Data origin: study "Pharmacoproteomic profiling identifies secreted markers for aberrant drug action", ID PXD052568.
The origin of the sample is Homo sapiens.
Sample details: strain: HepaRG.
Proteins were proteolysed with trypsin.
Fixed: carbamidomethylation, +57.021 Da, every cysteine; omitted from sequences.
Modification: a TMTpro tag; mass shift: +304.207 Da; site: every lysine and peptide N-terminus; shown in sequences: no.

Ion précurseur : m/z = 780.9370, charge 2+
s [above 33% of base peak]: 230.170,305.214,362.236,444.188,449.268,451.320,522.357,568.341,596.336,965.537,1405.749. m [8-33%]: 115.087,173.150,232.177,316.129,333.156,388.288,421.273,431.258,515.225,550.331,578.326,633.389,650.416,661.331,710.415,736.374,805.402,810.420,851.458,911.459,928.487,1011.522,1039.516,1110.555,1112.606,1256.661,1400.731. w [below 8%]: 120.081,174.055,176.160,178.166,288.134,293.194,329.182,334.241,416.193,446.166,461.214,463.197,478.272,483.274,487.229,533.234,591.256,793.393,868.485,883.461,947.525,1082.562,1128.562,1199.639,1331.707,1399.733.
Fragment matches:
- F immonium, 120.08
- PW[Dioxidation]-CO internal, 288.13
- cleaved tag, 305.21
- PW[Dioxidation] internal, 316.13
- a1, 334.24
- b1, 362.24
- a2, 421.27
- b2-H2O, 431.26
- PW[Dioxidation]Q internal, 444.19
- b2, 449.27
- y1, 451.32
- FPW[Dioxidation] internal, 463.20
- y5++, 483.27
- PW[Dioxidation]QA internal, 515.23
- y2, 522.36
- a3, 568.34
- b3-H2O, 578.33
- FPW[Dioxidation]Q internal, 591.26
- b3, 596.34
- y3-NH3, 633.39
- y3, 650.42
- y4-NH3, 851.46
- y4, 868.49
- a5, 883.46
- b5, 911.46
- y5, 965.54
- a6, 1011.52
- b6, 1039.52
- a7, 1082.56
- b7, 1110.56
- y6, 1112.61
- y7, 1199.64
Rank 1: GSFPW[Dioxidation]QAK
Estimated probability: 90%
Next best: none close
Molecular formula: C60[13C]14H111N13[15N]4O19
Matched intensity: 72%
Precursor neutral mass: 1559.859 Da
Order taken from the database: none